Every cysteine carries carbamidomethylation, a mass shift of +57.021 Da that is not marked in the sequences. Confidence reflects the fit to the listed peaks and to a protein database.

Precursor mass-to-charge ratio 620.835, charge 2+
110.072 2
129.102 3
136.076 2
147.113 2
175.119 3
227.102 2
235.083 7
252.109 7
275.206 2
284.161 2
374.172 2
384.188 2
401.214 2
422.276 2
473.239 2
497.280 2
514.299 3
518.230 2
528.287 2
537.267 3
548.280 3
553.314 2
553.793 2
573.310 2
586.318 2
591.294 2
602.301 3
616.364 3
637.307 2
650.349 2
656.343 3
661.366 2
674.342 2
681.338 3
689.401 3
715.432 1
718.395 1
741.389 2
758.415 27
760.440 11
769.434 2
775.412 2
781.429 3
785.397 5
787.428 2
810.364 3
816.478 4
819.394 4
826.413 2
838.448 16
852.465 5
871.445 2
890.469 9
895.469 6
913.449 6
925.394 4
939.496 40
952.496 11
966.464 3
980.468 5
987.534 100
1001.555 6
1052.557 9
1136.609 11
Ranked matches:
1. STITGVEMFKK, 0.99
Mods: none | Theoretical neutral mass: 1239.6533 Da | Explained intensity: 23% | Cleavages seen: 7 of 10 | Source protein: Elongation factor Tu (PPAR00522_LOCUS2079, A0A7S0UPJ5)
Fragment ions: 129.10 [y1-H2O], 147.11 [y1], 275.21 [y2], 284.16 [b3-H2O], 422.28 [y3], 553.31 [y4], 781.43 [y6], 819.39 [b8], 838.45 [y7], 939.50 [y8], 966.46 [b9], 1136.61 [y10-NH3]

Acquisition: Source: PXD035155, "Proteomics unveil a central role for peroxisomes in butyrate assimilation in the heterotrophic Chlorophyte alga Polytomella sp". The sample was sourced from Polytomella sp. SAG 198.80. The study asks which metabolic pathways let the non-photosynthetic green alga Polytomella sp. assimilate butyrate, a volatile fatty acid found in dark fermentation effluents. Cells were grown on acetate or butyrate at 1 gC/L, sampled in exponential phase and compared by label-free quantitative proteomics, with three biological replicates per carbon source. Recorded for this sample: strain: SAG 198.80; material: cells; medium: HBP medium with butyrate (1 gC/L); time: exponential growth phase. The proteins had been digested by trypsin. Data were collected on Q Exactive HF.